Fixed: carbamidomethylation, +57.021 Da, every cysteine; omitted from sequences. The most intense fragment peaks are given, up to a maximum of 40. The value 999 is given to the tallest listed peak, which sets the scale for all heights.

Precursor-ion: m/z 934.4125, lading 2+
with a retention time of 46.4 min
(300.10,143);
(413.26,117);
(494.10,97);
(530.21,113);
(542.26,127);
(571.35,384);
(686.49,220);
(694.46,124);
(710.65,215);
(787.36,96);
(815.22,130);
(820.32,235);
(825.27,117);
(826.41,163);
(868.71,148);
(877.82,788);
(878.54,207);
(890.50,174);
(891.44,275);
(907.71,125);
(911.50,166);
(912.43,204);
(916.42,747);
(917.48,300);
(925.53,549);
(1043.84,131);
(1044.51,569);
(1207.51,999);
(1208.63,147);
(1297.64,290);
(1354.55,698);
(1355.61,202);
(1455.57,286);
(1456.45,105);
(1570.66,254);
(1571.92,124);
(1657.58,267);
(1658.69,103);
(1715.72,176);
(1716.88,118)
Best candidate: IPSDTFYDNEDTTTDK(+6.02) [confident]
Modifications: a heavy SILAC label on K16; Theoretical neutral mass: 1866.8103 Da; Precursor mass error: +0.1 ppm; Matched intensity: 66%; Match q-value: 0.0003
Peak identities:
1207.51: y10
877.82: y15^2
1354.55: y11
1044.51: y9
925.53: prec-H2O^2
571.35: y5
1297.64: b11
1455.57: y12
1657.58: y14
1570.66: y13
820.32: y14-H2O^2
686.49: y6
912.43: y8-NH3
1355.61: y11 M+1
1715.72: b15
911.50: y8-H2O or a8
1208.63: y10 M+1
1716.88: b15 M+1
413.26: b4
1456.45: y12 M+1
1658.69: y14 M+1

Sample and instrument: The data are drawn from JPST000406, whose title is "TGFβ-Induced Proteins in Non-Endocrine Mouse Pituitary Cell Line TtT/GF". The sample originates from Mus musculus. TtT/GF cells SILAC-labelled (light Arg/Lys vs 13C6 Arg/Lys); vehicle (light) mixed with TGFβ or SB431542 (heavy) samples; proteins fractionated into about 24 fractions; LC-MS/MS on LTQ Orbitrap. Conditions of this sample: strain: TtT/GF; material: cultured cells; silac mix: vehicle (light) and SB431542 TGFβ receptor I inhibitor (heavy); fraction: fraction 1. The proteins underwent trypsin digestion. Measured on LTQ Orbitrap. Fragment masses are of low resolution, good to about 0.5 m/z.